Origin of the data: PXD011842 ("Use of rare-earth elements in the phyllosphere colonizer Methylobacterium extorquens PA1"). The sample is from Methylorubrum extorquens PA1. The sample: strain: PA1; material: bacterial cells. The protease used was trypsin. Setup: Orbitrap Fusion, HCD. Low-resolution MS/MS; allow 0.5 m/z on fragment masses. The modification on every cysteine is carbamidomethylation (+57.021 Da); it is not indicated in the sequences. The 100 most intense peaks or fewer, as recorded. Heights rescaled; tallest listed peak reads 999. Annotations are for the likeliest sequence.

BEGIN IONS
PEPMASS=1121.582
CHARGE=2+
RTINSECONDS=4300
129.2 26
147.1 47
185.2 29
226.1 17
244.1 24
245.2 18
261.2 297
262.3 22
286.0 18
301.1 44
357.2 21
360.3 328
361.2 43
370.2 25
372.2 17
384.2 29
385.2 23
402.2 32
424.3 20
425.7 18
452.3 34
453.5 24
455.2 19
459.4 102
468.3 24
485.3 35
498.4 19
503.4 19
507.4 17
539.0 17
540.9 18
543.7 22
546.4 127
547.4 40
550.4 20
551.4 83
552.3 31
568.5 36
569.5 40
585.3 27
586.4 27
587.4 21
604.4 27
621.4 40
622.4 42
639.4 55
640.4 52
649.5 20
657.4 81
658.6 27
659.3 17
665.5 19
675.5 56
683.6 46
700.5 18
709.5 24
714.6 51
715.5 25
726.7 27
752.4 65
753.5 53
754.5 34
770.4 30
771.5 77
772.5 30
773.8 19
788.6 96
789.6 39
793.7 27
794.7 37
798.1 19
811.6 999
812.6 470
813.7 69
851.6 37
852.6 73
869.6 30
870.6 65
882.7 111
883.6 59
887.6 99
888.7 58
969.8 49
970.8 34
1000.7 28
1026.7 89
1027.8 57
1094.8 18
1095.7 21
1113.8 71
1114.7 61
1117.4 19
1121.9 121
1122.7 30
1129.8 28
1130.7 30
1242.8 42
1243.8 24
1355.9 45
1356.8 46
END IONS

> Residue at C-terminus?
Lysine, i.e. K.

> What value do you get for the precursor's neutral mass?
Subtract 1.00728 from the m/z and multiply the result by 2: 2241.149 Da.

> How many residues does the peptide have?
The peptide is 23 residues long.

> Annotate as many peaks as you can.
147.1: y1, 261.2: y2, 360.3: y3, 459.4: y4, 546.4: y5, 714.6: y7, 811.6: y8, 882.7: y9, 969.8: y10, 1026.7: y11, 1113.8: y12, 1242.8: y13, 1355.9: y14, 301.1: b3, 402.2: b4, 604.4: b6, 675.5: b7, 788.6: b8, 887.6: b9, 1000.7: b10, 1129.8: b11, 129.2: y1-18, 793.7: y8-18, 794.7: y8-17, 1095.7: y12-18, 384.2: b4-18, 485.3: b5-18, 657.4: b7-18, 770.4: b8-18, 771.5: b8-17, 869.6: b9-18, 361.2: y3 iso1, 547.4: y5 iso1, 658.6: b7-18 iso1, 715.5: y7 iso1, 772.5: b8-17 iso1, 789.6: b8 iso1, 812.6: y8 iso1, 883.6: y9 iso1, 888.7: b9 iso1, 970.8: y10 iso1, 1027.8: y11 iso1, 1114.7: y12 iso1, 1243.8: y13 iso1, 1356.8: y14 iso1

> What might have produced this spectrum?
{"DNATTTALVLESGSAPPASVVNK": "99%"}

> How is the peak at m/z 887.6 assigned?
m/z 887.6 is b9: the first 9 residues (DNATTTALV), charge 1+.

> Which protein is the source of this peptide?
Methenyltetrahydromethanopterin cyclohydrolase (mch, A0A1P8QVI0), residues 138 to 160.

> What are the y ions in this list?
y1, y2, y3, y4, y5, y7, y8, y9, y10, y11, y12, y13 and y14.